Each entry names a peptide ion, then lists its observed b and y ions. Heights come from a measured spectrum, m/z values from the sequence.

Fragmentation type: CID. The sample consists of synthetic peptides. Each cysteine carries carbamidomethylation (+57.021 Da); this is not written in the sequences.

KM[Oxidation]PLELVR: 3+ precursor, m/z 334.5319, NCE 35
(175.119 11) <y1+>
(194.139 25) <y3++>
(243.641 23) <b4++>
(258.661 5) <y4++>
(274.187 34) <y2+>
(276.138 14) <b2+>
(308.162 75) <b5++>
(315.203 2) <y5++>
(363.729 4) <y6++>
(364.704 34) <b6++>
(373.190 6) <b3+>
(387.271 100) <y3+>
(414.238 3) <b7++>
(486.274 20) <b4+>
(516.314 21) <y4+>
(615.317 21) <b5+>

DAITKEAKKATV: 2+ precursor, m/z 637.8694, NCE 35
(187.071 2) <b2+>
(219.134 4) <y2+>
(290.171 2) <y3+>
(300.155 8) <b3+>
(401.203 16) <b4+>
(418.266 20) <y4+>
(429.240 7) <b8++>
(437.771 5) <y8++>
(488.295 38) <y9++>
(493.287 21) <b9++>
(528.806 41) <b10++>
(529.298 17) <b5+>
(544.837 24) <y10++>
(546.361 14) <y5+>
(579.330 100) <b11++>
(580.356 58) <y11++>
(617.398 19) <y6+>
(658.341 12) <b6+>
(729.378 19) <b7+>
(746.441 35) <y7+>
(857.473 19) <b8+>
(874.536 23) <y8+>
(975.583 30) <y9+>
(985.568 16) <b9+>
(1056.605 11) <b10+>
(1088.667 1) <y10+>

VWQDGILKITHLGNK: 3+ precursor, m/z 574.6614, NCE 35
(286.155 11) <b2+>
(414.214 2) <b3+>
(431.261 2) <y4+>
(455.777 2) <y8++>
(512.319 2) <y9++>
(529.241 3) <b4+>
(568.320 3) <y5+>
(597.372 14) <y11++>
(646.362 3) <b11++>
(654.885 20) <y12++>
(669.368 2) <y6+>
(702.904 1) <b12++>
(718.915 100) <y13++>
(782.452 2) <y7+>
(788.436 2) <b14++>
(812.430 33) <b7+>

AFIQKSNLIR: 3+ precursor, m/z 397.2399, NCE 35
(219.113 12) <b2+>
(288.203 1) <y2+>
(332.197 2) <b3+>
(365.732 2) <y6++>
(429.761 13) <y7++>
(486.303 100) <y8++>
(559.838 4) <y9++>

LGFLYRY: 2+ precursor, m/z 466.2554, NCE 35
(171.113 14) <b2+>
(182.081 13) <y1+>
(318.181 42) <b3+>
(338.182 14) <y2+>
(375.719 28) <b6++>
(381.203 53) <y5++>
(409.713 11) <y6++>
(431.265 30) <b4+>
(501.246 100) <y3+>
(594.329 5) <b5+>
(614.330 60) <y4+>
(750.430 23) <b6+>
(761.398 49) <y5+>
(818.420 26) <y6+>

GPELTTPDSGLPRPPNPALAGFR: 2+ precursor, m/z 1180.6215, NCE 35
(563.330 2) <y5+>
(646.865 2) <y12++>
(731.420 6) <y7+>
(775.434 100) <y15++>
(811.383 1) <b8+>
(881.473 5) <y17++>
(931.997 3) <y18++>
(942.516 2) <y9+>
(982.521 2) <y19++>
(1039.063 11) <y20++>
(1039.568 41) <y10+>
(1068.521 1) <b11+>
(1103.584 7) <y21++>
(1152.111 1) <y22++>
(1165.573 1) <b12+>
(1292.722 2) <y12+>
(1321.675 5) <b13+>
(1549.860 6) <y15+>
(1629.823 2) <b16+>

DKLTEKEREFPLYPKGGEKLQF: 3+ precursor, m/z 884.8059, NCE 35
(294.145 2) <y2+>
(357.213 4) <b3+>
(407.229 2) <y3+>
(453.756 3) <y8++>
(458.261 2) <b4+>
(500.775 2) <b8++>
(502.282 10) <y9++>
(535.324 3) <y4+>
(565.296 6) <b9++>
(583.814 7) <y10++>
(587.304 3) <b5+>
(638.830 21) <b10++>
(640.356 3) <y11++>
(664.366 2) <y5+>
(687.357 7) <b11++>
(688.882 12) <y12++>
(715.398 7) <b6+>
(721.388 7) <y6+>
(743.899 22) <b12++>
(762.417 13) <y13++>
(778.409 19) <y7+>
(825.430 100) <b13++>
(826.938 9) <y14++>
(844.441 7) <b7+>
(873.957 4) <b14++>
(904.988 11) <y15++>
(906.504 7) <y8+>
(938.004 10) <b15++>
(966.515 3) <b16++>
(969.510 7) <y16++>
(995.026 2) <b17++>
(1000.542 2) <b8+>
(1003.557 67) <y9+>
(1033.557 18) <y17++>
(1059.547 11) <b18++>
(1098.078 12) <y18++>
(1123.594 34) <b19++>
(1129.585 11) <b9+>
(1148.602 36) <y19++>
(1166.620 14) <y10+>
(1180.136 26) <b20++>
(1205.144 21) <y20++>
(1276.653 16) <b10+>
(1279.704 3) <y11+>
(1376.757 8) <y12+>
(1486.790 4) <b12+>
(1649.853 14) <b13+>

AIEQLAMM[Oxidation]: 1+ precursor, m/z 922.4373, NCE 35
(297.094 4) <y2+>
(314.171 2) <b3+>
(368.131 3) <y3+>
(442.230 7) <b4+>
(481.215 13) <y4+>
(555.314 35) <b5+>
(609.273 26) <y5+>
(626.351 74) <b6+>
(738.316 11) <y6+>
(757.391 100) <b7+>

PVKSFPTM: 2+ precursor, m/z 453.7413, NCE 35
(150.058 20) <y1+>
(197.128 27) <b2+>
(251.106 20) <y2+>
(325.223 12) <b3+>
(328.692 5) <b6++>
(348.159 56) <y3+>
(355.681 2) <y6++>
(379.216 83) <b7++>
(412.255 9) <b4+>
(495.227 8) <y4+>
(559.324 31) <b5+>
(582.259 3) <y5+>
(656.377 14) <b6+>
(710.354 100) <y6+>
(757.424 40) <b7+>
(809.423 23) <y7+>

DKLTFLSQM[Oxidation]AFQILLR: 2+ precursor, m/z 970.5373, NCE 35
(288.203 3) <y2+>
(357.213 10) <b3+>
(401.287 27) <y3+>
(458.261 13) <b4+>
(514.371 27) <y4+>
(568.318 3) <y9++>
(605.329 20) <b5+>
(611.834 7) <y10++>
(642.430 33) <y5+>
(668.376 3) <y11++>
(718.413 43) <b6+>
(741.911 10) <y12++>
(770.397 13) <b13++>
(789.498 33) <y6+>
(792.434 13) <y13++>
(805.445 30) <b7+>
(826.939 13) <b14++>
(848.976 13) <y14++>
(860.535 37) <y7+>
(883.482 13) <b15++>
(913.024 70) <y15++>
(933.504 43) <b8+>
(1007.571 37) <y8+>
(1080.539 20) <b9+>
(1135.629 37) <y9+>
(1151.577 17) <b10+>
(1222.661 100) <y10+>
(1298.645 17) <b11+>
(1335.745 53) <y11+>
(1426.703 13) <b12+>
(1482.814 33) <y12+>
(1539.788 23) <b13+>
(1583.861 27) <y13+>
(1652.872 13) <b14+>
(1696.945 13) <y14+>
(1765.956 20) <b15+>

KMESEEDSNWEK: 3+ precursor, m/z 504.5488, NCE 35
(147.113 6) <y1+>
(260.143 6) <b2+>
(276.155 13) <y2+>
(288.642 6) <y4++>
(303.134 10) <b5++>
(332.158 16) <y5++>
(367.655 39) <b6++>
(389.185 61) <b3+>
(425.168 29) <b7++>
(454.193 26) <y7++>
(462.235 23) <y3+>
(468.684 55) <b8++>
(476.217 19) <b4+>
(525.706 10) <b9++>
(562.231 13) <y9++>
(576.278 26) <y4+>
(605.260 68) <b5+>
(618.745 16) <b10++>
(626.752 6) <y10++>
(663.310 42) <y5+>
(683.267 100) <b11++>
(692.272 6) <y11++>
(734.303 29) <b6+>
(778.337 52) <y6+>
(849.329 6) <b7+>
(907.379 10) <y7+>

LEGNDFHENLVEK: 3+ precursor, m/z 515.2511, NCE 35
(243.134 7) <b2+>
(434.730 2) <y7++>
(508.264 10) <y8++>
(529.225 3) <b5+>
(565.777 1) <y9++>
(622.799 2) <y10++>
(651.310 100) <y11++>
(715.831 28) <y12++>
(731.393 2) <y6+>